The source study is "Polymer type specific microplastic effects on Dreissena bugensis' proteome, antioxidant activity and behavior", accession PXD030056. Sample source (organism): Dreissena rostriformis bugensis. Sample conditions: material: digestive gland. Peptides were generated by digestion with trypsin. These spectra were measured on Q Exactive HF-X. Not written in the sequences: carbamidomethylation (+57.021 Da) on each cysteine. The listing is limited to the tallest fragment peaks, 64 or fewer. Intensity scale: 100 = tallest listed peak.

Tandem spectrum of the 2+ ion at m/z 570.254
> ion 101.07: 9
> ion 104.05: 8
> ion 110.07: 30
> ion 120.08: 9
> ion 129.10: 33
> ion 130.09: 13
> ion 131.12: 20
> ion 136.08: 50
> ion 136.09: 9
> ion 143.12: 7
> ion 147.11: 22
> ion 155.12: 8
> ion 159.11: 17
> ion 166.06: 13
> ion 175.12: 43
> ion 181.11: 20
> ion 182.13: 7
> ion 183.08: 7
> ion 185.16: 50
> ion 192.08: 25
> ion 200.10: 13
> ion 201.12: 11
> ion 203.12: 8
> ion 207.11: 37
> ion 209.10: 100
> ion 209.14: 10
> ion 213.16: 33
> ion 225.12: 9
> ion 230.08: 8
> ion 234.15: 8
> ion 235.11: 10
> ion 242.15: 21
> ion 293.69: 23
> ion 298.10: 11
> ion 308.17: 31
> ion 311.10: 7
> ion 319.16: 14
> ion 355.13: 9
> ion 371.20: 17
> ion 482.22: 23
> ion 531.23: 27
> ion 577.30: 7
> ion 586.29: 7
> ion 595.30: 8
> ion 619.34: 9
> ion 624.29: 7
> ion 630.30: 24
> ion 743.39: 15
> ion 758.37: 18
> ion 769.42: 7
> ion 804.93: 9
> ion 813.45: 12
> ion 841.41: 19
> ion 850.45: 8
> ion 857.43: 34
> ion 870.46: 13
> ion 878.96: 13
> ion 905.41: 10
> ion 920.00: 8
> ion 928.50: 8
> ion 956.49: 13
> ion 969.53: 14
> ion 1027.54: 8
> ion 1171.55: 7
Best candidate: AYM[Oxidation]YLYGDK, very likely, 90%
Mods: oxidation on M3
Elemental formula: C53H74N10O16S
Theoretical neutral mass: 1138.5005 Da
Bond coverage: 6 of 8
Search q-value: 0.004
Order not fixed by the main ion series: A1-Y2, G7-D8
Ion assignments: 147.11: y1, 319.16: y3, 482.22: y4, 595.30: y5, 758.37: y6, 905.41: y7, 235.11: b2, 129.10: y1-H2O, 130.09: y1-NH3, 577.30: y5-H2O, 841.41: y7-CH4SO, 207.11: a2, 104.05: Imm-M, 136.08: Imm-Y